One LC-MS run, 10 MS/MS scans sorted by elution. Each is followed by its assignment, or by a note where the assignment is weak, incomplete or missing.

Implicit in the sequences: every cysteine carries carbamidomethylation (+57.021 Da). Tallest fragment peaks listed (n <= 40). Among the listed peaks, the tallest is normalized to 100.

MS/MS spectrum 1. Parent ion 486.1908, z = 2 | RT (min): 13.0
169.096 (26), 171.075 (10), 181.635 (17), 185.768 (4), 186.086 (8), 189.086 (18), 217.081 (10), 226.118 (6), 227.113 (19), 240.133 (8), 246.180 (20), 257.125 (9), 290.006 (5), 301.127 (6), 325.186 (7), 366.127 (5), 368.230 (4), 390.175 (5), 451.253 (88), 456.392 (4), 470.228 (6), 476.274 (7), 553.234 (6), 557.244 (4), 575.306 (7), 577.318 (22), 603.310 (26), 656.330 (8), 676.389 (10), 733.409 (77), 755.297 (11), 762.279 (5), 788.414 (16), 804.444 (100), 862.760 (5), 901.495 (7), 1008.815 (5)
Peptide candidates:
  SESDYYHA - 80%
  none of these - 20%
Neutral mass: 970.367 Da
Ions assigned: [(227.113, "y2"), (189.086, "a2"), (755.297, "y6"), (217.081, "b2"), (553.234, "y4"), (390.175, "y3")]

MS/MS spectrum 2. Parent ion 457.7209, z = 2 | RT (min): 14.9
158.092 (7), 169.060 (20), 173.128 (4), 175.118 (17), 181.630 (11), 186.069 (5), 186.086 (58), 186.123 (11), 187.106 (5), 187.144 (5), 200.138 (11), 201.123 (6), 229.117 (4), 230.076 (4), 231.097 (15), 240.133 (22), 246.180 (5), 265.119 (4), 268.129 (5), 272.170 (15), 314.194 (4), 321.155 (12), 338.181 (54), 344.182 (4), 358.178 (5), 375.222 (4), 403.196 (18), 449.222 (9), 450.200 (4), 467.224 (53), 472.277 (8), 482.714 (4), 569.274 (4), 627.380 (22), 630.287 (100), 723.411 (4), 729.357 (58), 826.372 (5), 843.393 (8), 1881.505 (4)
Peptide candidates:
  ANVYEYR - 99%
Theoretical neutral mass: 913.4294 Da
Bond coverage: 6 of 6
Neutral mass: 913.427 Da
Ions assigned: [(630.287, "y4"), (729.357, "y5"), (186.086, "b2"), (338.181, "y2"), (467.224, "y3"), (169.060, "b2-NH3"), (175.118, "y1"), (321.155, "y2-NH3"), (843.393, "y6"), (158.092, "a2"), (826.372, "y6-NH3"), (268.129, "b3-NH3"), (450.200, "y3-NH3")]

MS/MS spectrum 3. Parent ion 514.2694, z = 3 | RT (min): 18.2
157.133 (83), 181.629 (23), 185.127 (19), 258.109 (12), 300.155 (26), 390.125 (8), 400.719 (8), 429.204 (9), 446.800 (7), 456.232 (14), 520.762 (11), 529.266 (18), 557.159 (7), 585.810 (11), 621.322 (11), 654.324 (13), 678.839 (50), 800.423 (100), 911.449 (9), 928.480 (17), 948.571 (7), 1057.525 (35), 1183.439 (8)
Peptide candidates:
  IADETTPLNSKHSK - 80%
  none of these - 20%
Neutral mass: 1539.786 Da
Ions assigned: [(157.133, "a2"), (678.839, "y12++"), (300.155, "b3"), (185.127, "b2"), (654.324, "b12++"), (585.810, "b11++"), (621.322, "y11++"), (429.204, "b4")]

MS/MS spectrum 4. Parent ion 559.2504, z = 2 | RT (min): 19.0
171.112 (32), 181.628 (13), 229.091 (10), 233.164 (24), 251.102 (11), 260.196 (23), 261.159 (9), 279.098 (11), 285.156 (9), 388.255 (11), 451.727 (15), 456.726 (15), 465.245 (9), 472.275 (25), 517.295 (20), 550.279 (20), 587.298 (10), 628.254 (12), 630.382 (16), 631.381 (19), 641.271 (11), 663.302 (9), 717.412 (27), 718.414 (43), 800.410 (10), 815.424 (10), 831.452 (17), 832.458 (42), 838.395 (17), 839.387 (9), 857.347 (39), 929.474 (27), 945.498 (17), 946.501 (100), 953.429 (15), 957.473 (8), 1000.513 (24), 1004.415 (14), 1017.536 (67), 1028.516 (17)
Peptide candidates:
  IFSEYGCNK - 75%
  none of these - 25%
Neutral mass: 1116.486 Da
Ions assigned: [(857.347, "b7"), (233.164, "a2"), (1004.415, "y8"), (641.271, "y5"), (261.159, "b2")]

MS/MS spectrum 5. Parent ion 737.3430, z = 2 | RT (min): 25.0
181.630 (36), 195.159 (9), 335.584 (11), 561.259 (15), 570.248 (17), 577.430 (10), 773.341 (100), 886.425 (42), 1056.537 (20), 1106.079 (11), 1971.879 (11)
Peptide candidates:
  GDTGSGIIPDEQER - 90%
Theoretical neutral mass: 1472.6743 Da
Bond coverage: 4 of 13
Neutral mass: 1472.671 Da
Ions assigned: [(773.341, "y6"), (886.425, "y7"), (1056.537, "y9"), (570.248, "b7-H2O"), (561.259, "y4")]

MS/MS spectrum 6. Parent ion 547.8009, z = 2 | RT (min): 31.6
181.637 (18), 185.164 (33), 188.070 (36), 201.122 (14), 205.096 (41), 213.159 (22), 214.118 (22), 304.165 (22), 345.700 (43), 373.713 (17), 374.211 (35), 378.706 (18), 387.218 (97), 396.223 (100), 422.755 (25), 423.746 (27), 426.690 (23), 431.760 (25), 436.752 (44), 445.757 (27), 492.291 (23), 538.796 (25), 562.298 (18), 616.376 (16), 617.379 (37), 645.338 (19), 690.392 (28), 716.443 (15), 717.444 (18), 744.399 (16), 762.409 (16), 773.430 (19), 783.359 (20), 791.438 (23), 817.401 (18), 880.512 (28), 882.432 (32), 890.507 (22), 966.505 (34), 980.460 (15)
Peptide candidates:
  KPVDLHTVW - 90%
Theoretical neutral mass: 1093.5920 Da
Bond coverage: 4 of 8
Neutral mass: 1093.587 Da
Ions assigned: [(396.223, "b7++"), (387.218, "b7-H2O++"), (436.752, "b8-H2O++"), (345.700, "b6++"), (205.096, "y1"), (966.505, "y8"), (690.392, "b6"), (445.757, "b8++"), (538.796, "precursor-H2O++"), (791.438, "b7"), (304.165, "y2"), (890.507, "b8"), (773.430, "b7-H2O"), (562.298, "int(PVDLH)"), (201.122, "int(TV)")]

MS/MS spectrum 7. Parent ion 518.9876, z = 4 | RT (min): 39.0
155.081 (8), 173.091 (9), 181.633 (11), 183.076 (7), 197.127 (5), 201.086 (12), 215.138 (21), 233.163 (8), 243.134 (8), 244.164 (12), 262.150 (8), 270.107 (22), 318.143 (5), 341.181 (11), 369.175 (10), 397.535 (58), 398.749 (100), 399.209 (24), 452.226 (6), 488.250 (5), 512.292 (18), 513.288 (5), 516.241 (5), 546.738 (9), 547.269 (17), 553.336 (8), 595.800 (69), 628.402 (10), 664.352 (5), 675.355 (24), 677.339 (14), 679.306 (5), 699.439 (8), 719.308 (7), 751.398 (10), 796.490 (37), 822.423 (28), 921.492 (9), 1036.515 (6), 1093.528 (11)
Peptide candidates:
  FIIHDPEEPFEYDHER - 45%
  none of these - 55%
Neutral mass: 2071.921 Da
Ions assigned: [(546.738, "y8++"), (233.163, "a2"), (719.308, "y5")]

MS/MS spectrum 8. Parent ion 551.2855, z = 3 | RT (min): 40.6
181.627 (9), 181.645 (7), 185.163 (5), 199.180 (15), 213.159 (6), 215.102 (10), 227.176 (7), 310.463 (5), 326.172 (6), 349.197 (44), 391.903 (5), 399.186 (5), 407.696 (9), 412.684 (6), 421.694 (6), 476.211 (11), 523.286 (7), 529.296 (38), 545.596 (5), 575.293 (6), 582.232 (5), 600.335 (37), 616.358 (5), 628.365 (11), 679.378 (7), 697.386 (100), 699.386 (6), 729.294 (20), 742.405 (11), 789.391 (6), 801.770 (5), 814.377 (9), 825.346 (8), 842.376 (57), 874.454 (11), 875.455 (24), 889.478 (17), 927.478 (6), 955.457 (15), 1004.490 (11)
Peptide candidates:
  DTGNHGFLLPPENIK - 90%
Theoretical neutral mass: 1650.8366 Da
Bond coverage: 6 of 14
Neutral mass: 1650.835 Da
Ions assigned: [(697.386, "y6"), (842.376, "b8"), (349.197, "y6++"), (600.335, "y5"), (729.294, "b7"), (199.180, "int(LL-CO)"), (955.457, "b9"), (825.346, "b8-NH3"), (679.378, "y6-H2O"), (227.176, "int(LL)"), (575.293, "b11++"), (421.694, "b8++"), (412.684, "b8-H2O++"), (582.232, "b6")]

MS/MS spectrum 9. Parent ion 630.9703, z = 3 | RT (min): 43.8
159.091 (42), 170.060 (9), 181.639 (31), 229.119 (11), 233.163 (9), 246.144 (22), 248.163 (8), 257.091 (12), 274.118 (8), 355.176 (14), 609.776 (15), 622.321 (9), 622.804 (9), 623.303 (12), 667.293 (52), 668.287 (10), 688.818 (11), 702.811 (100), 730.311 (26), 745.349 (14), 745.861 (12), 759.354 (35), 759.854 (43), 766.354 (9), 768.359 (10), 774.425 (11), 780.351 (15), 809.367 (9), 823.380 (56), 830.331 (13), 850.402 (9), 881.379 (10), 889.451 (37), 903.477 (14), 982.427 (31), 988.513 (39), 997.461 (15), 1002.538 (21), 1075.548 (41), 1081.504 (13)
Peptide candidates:
  SDTYRFPDVHDAIQVQ - 90%
Theoretical neutral mass: 1889.8908 Da
Bond coverage: 7 of 15
Neutral mass: 1889.889 Da
Ions assigned: [(702.811, "b12++"), (823.380, "b14++"), (667.293, "b11++"), (759.854, "b13++ 13C"), (759.354, "b13++"), (982.427, "b8"), (246.144, "y2"), (609.776, "b10++"), (1081.504, "b9"), (229.119, "y2-NH3")]

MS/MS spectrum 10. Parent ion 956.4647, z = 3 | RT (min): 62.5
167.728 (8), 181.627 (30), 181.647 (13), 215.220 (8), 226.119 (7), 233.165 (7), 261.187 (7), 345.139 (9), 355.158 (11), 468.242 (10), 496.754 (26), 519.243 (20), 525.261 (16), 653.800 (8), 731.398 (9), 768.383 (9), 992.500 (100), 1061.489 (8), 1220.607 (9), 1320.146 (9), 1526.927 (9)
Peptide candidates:
  LFEELVDNTIEDTQDIPQEIAYSGK - 60%
  none of these - 40%
Neutral mass: 2866.372 Da
Ions assigned: [(992.500, "y9"), (496.754, "y9++"), (519.243, "b4"), (525.261, "y5"), (355.158, "int(PQE)"), (468.242, "int(IPQE)"), (731.398, "b6"), (1220.607, "y11"), (345.139, "int(DTQ)"), (233.165, "a2"), (226.119, "int(PQ)")]

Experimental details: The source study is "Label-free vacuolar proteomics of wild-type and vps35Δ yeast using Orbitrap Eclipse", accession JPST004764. The sample was obtained from Saccharomyces cerevisiae. The sample: strain: BY4741; material: isolated vacuoles; genotype: wild type; time: stationary phase. The digest was prepared with trypsin. Precursors were fragmented using HCD; instrument: Orbitrap Eclipse.